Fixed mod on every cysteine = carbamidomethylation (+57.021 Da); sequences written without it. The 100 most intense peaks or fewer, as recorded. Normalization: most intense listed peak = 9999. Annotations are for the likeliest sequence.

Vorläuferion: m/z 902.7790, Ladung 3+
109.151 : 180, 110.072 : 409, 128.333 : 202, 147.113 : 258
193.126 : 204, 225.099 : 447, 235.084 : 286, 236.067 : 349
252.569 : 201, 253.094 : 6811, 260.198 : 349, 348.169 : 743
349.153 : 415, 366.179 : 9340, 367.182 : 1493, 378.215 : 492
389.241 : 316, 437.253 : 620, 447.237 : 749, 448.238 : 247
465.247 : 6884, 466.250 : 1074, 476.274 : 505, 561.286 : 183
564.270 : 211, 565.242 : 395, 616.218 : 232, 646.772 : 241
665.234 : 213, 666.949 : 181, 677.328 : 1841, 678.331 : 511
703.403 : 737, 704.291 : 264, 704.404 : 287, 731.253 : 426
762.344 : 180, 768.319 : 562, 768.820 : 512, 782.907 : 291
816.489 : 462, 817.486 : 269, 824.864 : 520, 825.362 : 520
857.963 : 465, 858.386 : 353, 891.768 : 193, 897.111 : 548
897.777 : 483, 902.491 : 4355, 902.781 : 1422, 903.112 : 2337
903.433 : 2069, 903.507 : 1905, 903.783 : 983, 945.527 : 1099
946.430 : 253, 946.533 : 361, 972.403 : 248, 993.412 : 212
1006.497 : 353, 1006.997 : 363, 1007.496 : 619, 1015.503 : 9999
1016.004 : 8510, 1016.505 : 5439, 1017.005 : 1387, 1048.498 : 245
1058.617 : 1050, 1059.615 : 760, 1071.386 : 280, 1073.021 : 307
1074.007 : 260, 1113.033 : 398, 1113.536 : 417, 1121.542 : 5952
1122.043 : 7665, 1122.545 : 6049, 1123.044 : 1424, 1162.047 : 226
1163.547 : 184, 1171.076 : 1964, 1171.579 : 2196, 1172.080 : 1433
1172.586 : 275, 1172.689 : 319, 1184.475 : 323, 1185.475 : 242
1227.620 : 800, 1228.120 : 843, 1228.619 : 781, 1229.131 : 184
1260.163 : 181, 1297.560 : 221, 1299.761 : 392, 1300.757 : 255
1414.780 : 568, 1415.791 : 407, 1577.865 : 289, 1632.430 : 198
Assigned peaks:
147.113 → y1
260.198 → y2
389.241 → y3
476.274 → y4
703.403 → y6
816.489 → y7
945.527 → y8
1058.617 → y9
1015.503 → y17++
1073.021 → y18++
1121.542 → y19++
1171.076 → y20++
1227.620 → y21++
253.094 → b2
366.179 → b3
465.247 → b4
677.328 → b6
768.319 → b13++
824.864 → b14++
1006.497 → y17-H2O++
1113.033 → y19-NH3++
235.084 → b2-H2O
348.169 → b3-H2O
447.237 → b4-H2O
225.099 → a2
437.253 → a4
897.111 → p-NH3+++
902.781 → p+++
110.072 → imm H
367.182 → b3 isotope
448.238 → b4-H2O isotope
466.250 → b4 isotope
678.331 → b6 isotope
704.404 → y6 isotope
768.820 → b13++ isotope
817.486 → y7 isotope
825.362 → b14++ isotope
903.112 → p+++ isotope
946.533 → y8 isotope
1006.997 → y17-H2O++ isotope
1007.496 → y17-H2O++ 2nd isotope
1016.004 → y17++ isotope
1016.505 → y17++ 2nd isotope
1017.005 → y17++ 3rd isotope
1059.615 → y9 isotope
1113.536 → y19-NH3++ isotope
1122.043 → y19++ isotope
1122.545 → y19++ 2nd isotope
1123.044 → y19++ 3rd isotope
1171.579 → y20++ isotope
1172.080 → y20++ 2nd isotope
1172.586 → y20++ 3rd isotope
1228.120 → y21++ isotope
1228.619 → y21++ 2nd isotope
1229.131 → y21++ 3rd isotope
Proposed peptides:
* DHLVPDPGCHYDQ[+0.9840]LIEINLSELK, probability 99%
Mods: deamidation on Q13
Monoisotopic mass: 2705.3007 Da
Error: +5.3 ppm
Intensity explained: 83%
Backbone bonds with an ion: 14 of 22
Organism: Homo sapiens
Observed mass: 2705.315 Da

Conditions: The biological source of the sample is Homo sapiens. The sample: clinical group: histologically normal; time: adult; material: heart; extract: basic reversed-phase peptide fractionation; method: basic reversed-phase fractionation, LTQ Orbitrap Velos; fraction: 26. Digestion protease: trypsin. Tandem mass spectra were obtained by HCD.